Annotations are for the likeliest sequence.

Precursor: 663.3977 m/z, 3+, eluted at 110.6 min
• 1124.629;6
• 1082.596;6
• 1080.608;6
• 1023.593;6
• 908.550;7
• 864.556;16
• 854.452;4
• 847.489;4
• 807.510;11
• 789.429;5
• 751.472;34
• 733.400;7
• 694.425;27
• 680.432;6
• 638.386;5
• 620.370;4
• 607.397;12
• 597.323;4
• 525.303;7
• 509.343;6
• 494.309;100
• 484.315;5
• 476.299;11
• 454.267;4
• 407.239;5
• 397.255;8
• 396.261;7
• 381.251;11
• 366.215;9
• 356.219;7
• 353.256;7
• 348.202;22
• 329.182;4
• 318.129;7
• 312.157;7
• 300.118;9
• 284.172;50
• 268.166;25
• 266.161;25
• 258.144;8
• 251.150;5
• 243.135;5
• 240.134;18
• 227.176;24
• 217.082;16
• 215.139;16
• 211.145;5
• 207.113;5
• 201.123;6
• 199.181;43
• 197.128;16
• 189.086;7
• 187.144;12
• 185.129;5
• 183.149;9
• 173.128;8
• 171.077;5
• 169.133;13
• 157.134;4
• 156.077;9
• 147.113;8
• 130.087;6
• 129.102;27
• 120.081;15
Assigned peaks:
147.113 y1 +K
284.172 y2 +H
397.255 y3 +L
494.309 y4 +P
607.397 y5 +I
694.425 y6 +S
807.510 y7 +L
908.550 y8 +T
1023.593 y9 +D
1124.629 y10 +T
227.176 b2 +LL
356.219 b3 +E
484.315 b4 +K
680.432 b6 +PV
751.472 b7 +A
864.556 b8 +I
129.102 y1-H2O
130.087 y1-NH3
266.161 y2-H2O
476.299 y4-H2O
199.181 a2
157.134 internal-AI-CO
169.133 internal-PV-CO
173.128 internal-LS-CO
183.149 internal-IP-CO
185.129 internal-AI
187.144 internal-IT-CO
189.086 internal-TD-CO
197.128 internal-PV
201.123 internal-LS
211.145 internal-IP
215.139 internal-IT
217.082 internal-TD
240.134 internal-EK-H2O
243.135 internal-LE
251.150 internal-LH
258.144 internal-EK
268.166 internal-PVA
300.118 internal-TDT-H2O
318.129 internal-TDT
348.202 internal-PLH
381.251 internal-PVAI
396.261 internal-KPVA
454.267 internal-EKPV
597.323 internal-PVAITD
Match: LLEKPVAITDTLSIPLHK, confident
PTMs: none; Elemental formula: C92H158N22O26; Mass error: -0.2 ppm; Explained intensity: 85%; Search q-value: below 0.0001; Organism: Proteus mirabilis; Measured neutral mass: 1987.171 Da; Stretches of unproven order: P5-V6

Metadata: The study's record names Candida albicans and Proteus mirabilis HI4320. Experimental condition: strain: HI4320; medium: KBM cell culture medium; treatment: none (unconditioned medium); time: 5 h. Peptides were generated by digestion with trypsin. The measurements were made on Q Exactive HF.